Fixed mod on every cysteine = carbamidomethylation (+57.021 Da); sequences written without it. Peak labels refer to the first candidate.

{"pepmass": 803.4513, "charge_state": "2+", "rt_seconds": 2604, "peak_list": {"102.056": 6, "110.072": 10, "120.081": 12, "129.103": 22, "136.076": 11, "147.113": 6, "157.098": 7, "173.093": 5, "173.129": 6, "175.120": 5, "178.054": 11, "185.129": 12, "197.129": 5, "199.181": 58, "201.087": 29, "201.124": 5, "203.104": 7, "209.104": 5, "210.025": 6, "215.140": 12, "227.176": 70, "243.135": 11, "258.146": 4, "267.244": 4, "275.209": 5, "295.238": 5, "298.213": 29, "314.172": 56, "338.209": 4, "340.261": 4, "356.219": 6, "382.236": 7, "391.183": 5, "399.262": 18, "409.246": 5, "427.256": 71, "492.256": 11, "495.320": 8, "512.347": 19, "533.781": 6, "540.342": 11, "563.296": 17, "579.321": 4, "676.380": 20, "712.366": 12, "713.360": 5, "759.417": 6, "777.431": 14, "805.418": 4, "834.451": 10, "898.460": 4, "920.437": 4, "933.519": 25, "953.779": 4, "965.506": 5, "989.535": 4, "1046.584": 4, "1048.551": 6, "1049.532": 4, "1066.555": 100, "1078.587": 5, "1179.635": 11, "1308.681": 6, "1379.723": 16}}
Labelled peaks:
1066.555  y(11)
427.256  b(4)
227.176  b(2)
199.181  a(2)
314.172  LAE internal
298.213  b(3)
201.087  AE internal
129.103  GV-28 internal
512.347  a(5)
399.262  a(4)
563.296  PASVHA internal
1379.723  y(14)
185.129  LA internal
215.140  LT internal
712.366  y(7)
492.256  PASVH internal
1179.635  y(12)
243.135  EL internal
540.342  b(5)
110.072  immonium H
157.098  GV internal
1308.681  y(13)
533.781  y(11)^2+
102.056  immonium E
1048.551  y(11)-18
209.104  HA internal
173.093  AE-28 internal
409.246  b(4)-18
197.129  LT-18 internal
391.183  y(4)
898.460  y(9)
258.146  ASV internal
Best candidate: LLAELPASVHALTGVD (prob. 90%)
Calculated monoisotopic mass: 1604.8774 Da
Cleavages seen: 7 of 15
Protein: Flotillin-2 (FLOT2, Q14254)
Protein positions: 398-413
Organism: Homo sapiens
Neutral mass: 1604.888 Da
Order not fixed by the main ion series: P6-A7, S8-V9, H10-L12, T13-D16

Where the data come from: Sample from Homo sapiens. Sample details: strain: HUVEC; material: endothelial cell lysate immunoprecipitate; treatment: VEGF; time: 60 min; method: nanoLC-MS/MS Q Exactive, label-free DDA. Ions fragmented via HCD.